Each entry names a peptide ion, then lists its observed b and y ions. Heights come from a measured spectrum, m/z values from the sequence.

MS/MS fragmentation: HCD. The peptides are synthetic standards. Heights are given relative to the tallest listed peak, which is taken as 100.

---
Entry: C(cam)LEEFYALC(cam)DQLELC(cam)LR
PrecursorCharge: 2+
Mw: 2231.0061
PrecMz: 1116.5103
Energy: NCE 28
data:
- [175.119, 11, "y1"]
- [274.122, 24, "b2"]
- [288.203, 11, "y2"]
- [403.165, 42, "b3"]
- [448.234, 35, "y3"]
- [532.207, 41, "b4"]
- [561.318, 35, "y4"]
- [679.276, 25, "b5"]
- [690.360, 35, "y5"]
- [803.444, 15, "y6"]
- [842.339, 21, "b6"]
- [913.376, 31, "b7"]
- [931.503, 24, "y7"]
- [1026.460, 15, "b8"]
- [1046.530, 32, "y8"]
- [1206.561, 100, "y9"]
- [1319.645, 72, "y10"]
- [1390.682, 74, "y11"]
- [1553.745, 45, "y12"]
- [1700.813, 13, "y13"]
- [1829.856, 7, "y14"]

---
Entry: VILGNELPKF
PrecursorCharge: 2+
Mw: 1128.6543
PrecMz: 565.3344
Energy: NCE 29
data:
- [166.086, 1, "y1"]
- [213.160, 35, "b2"]
- [294.181, 4, "y2"]
- [326.244, 1, "b3"]
- [391.234, 39, "y3"]
- [459.258, 6, "y8++"]
- [504.318, 5, "y4"]
- [626.351, 3, "b6"]
- [633.361, 1, "y5"]
- [747.404, 5, "y6"]
- [804.425, 34, "y7"]
- [917.509, 100, "y8"]
- [1030.593, 7, "y9"]

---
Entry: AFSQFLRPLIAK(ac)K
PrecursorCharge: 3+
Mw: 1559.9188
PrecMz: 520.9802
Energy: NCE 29
data:
- [147.113, 5, "y1"]
- [219.113, 11, "b2"]
- [306.145, 2, "b3"]
- [317.218, 5, "y2"]
- [388.255, 4, "y3"]
- [434.292, 6, "y7++"]
- [490.834, 8, "y8++"]
- [501.340, 1, "y4"]
- [564.369, 36, "y9++"]
- [628.398, 19, "y10++"]
- [671.914, 100, "y11++"]
- [711.476, 5, "y6"]
- [745.448, 11, "y12++"]

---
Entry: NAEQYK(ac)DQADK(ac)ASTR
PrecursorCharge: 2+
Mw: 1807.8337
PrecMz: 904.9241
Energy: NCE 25
data:
- [175.119, 10, "y1"]
- [186.087, 31, "b2"]
- [276.167, 14, "y2"]
- [315.130, 29, "b3"]
- [363.199, 53, "y3"]
- [434.236, 45, "y4"]
- [443.188, 31, "b4"]
- [602.302, 5, "y10++"]
- [604.341, 28, "y5"]
- [606.252, 29, "b5"]
- [683.833, 15, "y11++"]
- [688.310, 5, "b11++"]
- [719.368, 42, "y6"]
- [747.863, 29, "y12++"]
- [776.357, 26, "b6"]
- [790.405, 43, "y7"]
- [812.384, 24, "y13++"]
- [847.903, 7, "y14++"]
- [891.384, 14, "b7"]
- [918.464, 37, "y8"]
- [1019.443, 9, "b8"]
- [1033.491, 100, "y9"]
- [1090.480, 11, "b9"]
- [1203.596, 68, "y10"]
- [1205.507, 6, "b10"]
- [1366.660, 59, "y11"]
- [1375.612, 7, "b11"]
- [1446.650, 9, "b12"]
- [1494.718, 18, "y12"]
- [1533.682, 2, "b13"]
- [1623.761, 4, "y13"]

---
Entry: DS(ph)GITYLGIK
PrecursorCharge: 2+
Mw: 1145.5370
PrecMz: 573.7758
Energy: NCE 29
data:
- [147.113, 13, "y1"]
- [260.197, 2, "y2"]
- [283.033, 2, "b2"]
- [317.218, 15, "y3"]
- [340.054, 2, "b3"]
- [430.302, 10, "y4"]
- [593.366, 19, "y5"]
- [694.413, 100, "y6"]
- [807.497, 12, "y7"]
- [864.519, 8, "y8"]

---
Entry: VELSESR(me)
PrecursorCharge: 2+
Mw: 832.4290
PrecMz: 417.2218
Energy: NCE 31
data:
- [189.135, 18, "y1"]
- [229.118, 43, "b2"]
- [276.167, 31, "y2"]
- [405.209, 10, "y3"]
- [492.241, 45, "y4"]
- [605.325, 100, "y5"]
- [734.368, 33, "y6"]

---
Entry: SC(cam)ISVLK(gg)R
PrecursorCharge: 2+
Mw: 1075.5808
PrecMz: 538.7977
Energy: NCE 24
data:
- [175.119, 11, "y1"]
- [248.070, 72, "b2"]
- [361.154, 23, "b3"]
- [415.266, 3, "y6++"]
- [417.257, 9, "y2"]
- [448.186, 8, "b4"]
- [495.282, 7, "y7++"]
- [530.341, 29, "y3"]
- [547.254, 3, "b5"]
- [629.409, 20, "y4"]
- [660.339, 5, "b6"]
- [716.441, 100, "y5"]
- [829.525, 70, "y6"]
- [902.476, 7, "b7"]

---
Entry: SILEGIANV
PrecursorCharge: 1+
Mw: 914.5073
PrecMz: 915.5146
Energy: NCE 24
data:
- [201.123, 3, "b2"]
- [232.129, 6, "y2"]
- [303.166, 7, "y3"]
- [314.207, 7, "b3"]
- [416.250, 7, "y4"]
- [443.250, 14, "b4"]
- [473.272, 30, "y5"]
- [500.271, 57, "b5"]
- [602.314, 38, "y6"]
- [613.356, 100, "b6"]
- [684.393, 79, "b7"]
- [715.398, 44, "y7"]
- [798.436, 37, "b8"]

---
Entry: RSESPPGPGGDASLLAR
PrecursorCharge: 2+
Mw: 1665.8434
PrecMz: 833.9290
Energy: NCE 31
data:
- [175.119, 43, "y1"]
- [244.140, 2, "b2"]
- [246.156, 2, "y2"]
- [359.240, 4, "y3"]
- [373.183, 32, "b3"]
- [460.215, 39, "b4"]
- [472.324, 2, "y4"]
- [519.236, 5, "b11++"]
- [554.755, 6, "b12++"]
- [555.799, 5, "y12++"]
- [598.271, 11, "b13++"]
- [604.325, 27, "y13++"]
- [630.393, 100, "y6"]
- [654.813, 3, "b14++"]
- [711.342, 15, "b7"]
- [746.873, 3, "b16++"]
- [865.416, 2, "b9"]
- [922.438, 2, "b10"]
- [956.516, 9, "y10"]
- [1013.537, 7, "y11"]
- [1037.465, 86, "b11"]
- [1108.502, 2, "b12"]
- [1110.590, 11, "y12"]
- [1195.534, 9, "b13"]
- [1207.643, 35, "y13"]
- [1294.675, 24, "y14"]
- [1308.618, 11, "b14"]
- [1421.702, 6, "b15"]
- [1492.739, 18, "b16"]
- [1510.750, 12, "y16"]

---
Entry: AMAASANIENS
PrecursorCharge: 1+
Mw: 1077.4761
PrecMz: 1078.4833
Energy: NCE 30
data:
- [203.085, 34, "b2"]
- [274.122, 100, "b3"]
- [345.159, 67, "b4"]
- [349.135, 23, "y3"]
- [432.191, 57, "b5"]
- [503.228, 52, "b6"]
- [617.271, 79, "b7"]
- [730.355, 92, "b8"]
- [859.398, 26, "b9"]

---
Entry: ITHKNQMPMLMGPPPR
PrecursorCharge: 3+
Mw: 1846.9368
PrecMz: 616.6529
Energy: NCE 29
data:
- [175.119, 11, "y1"]
- [215.139, 5, "b2"]
- [233.642, 16, "y4++"]
- [262.153, 4, "y5++"]
- [272.172, 3, "y2"]
- [327.673, 3, "y6++"]
- [352.198, 5, "b3"]
- [361.701, 3, "b6++"]
- [369.224, 13, "y3"]
- [427.221, 11, "b7++"]
- [466.277, 53, "y4"]
- [475.747, 16, "b8++"]
- [498.262, 15, "y9++"]
- [523.299, 100, "y5"]
- [541.268, 18, "b9++"]
- [597.810, 15, "b10++"]
- [654.339, 72, "y6"]
- [740.367, 4, "b13++"]
- [767.423, 29, "y7"]
- [817.410, 11, "y14++"]
- [853.435, 23, "b7"]
- [898.464, 13, "y8"]
- [995.516, 46, "y9"]

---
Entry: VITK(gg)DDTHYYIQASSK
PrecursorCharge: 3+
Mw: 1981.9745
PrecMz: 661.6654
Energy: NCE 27
data:
- [147.113, 2, "y1"]
- [213.160, 15, "b2"]
- [234.145, 3, "y2"]
- [314.207, 2, "b3"]
- [321.177, 4, "y3"]
- [392.214, 4, "y4"]
- [520.273, 4, "y5"]
- [548.775, 2, "y9++"]
- [599.299, 8, "y10++"]
- [633.357, 4, "y6"]
- [656.812, 2, "y11++"]
- [714.326, 8, "y12++"]
- [786.399, 2, "b6"]
- [796.420, 9, "y7"]
- [835.394, 15, "y13++"]
- [885.918, 100, "y14++"]
- [942.460, 12, "y15++"]
- [959.483, 9, "y8"]
- [1096.542, 2, "y9"]
- [1197.590, 2, "y10"]
- [1312.617, 1, "y11"]
- [1427.644, 2, "y12"]

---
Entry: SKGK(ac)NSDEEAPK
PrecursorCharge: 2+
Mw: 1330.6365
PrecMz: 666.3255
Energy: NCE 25
data:
- [147.113, 5, "y1"]
- [216.134, 60, "b2"]
- [244.166, 87, "y2"]
- [315.203, 22, "y3"]
- [443.261, 12, "b4"]
- [444.245, 10, "y4"]
- [557.304, 4, "b5"]
- [558.762, 3, "y10++"]
- [573.288, 24, "y5"]
- [622.810, 21, "y11++"]
- [644.336, 9, "b6"]
- [759.363, 20, "b7"]
- [775.347, 11, "y7"]
- [888.406, 14, "b8"]
- [889.390, 29, "y8"]
- [1017.448, 21, "b9"]
- [1059.495, 10, "y9"]
- [1088.485, 73, "b10"]
- [1116.517, 100, "y10"]

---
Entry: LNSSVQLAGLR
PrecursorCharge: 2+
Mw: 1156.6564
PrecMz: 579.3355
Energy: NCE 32
data:
- [175.119, 21, "y1"]
- [228.134, 61, "b2"]
- [288.203, 3, "y2"]
- [315.166, 15, "b3"]
- [329.206, 1, "y6++"]
- [345.224, 27, "y3"]
- [378.740, 1, "y7++"]
- [402.198, 4, "b4"]
- [416.262, 46, "y4"]
- [501.267, 3, "b5"]
- [522.793, 1, "y10++"]
- [529.346, 49, "y5"]
- [629.325, 2, "b6"]
- [657.404, 85, "y6"]
- [756.473, 45, "y7"]
- [843.505, 42, "y8"]
- [930.537, 100, "y9"]
- [1044.580, 18, "y10"]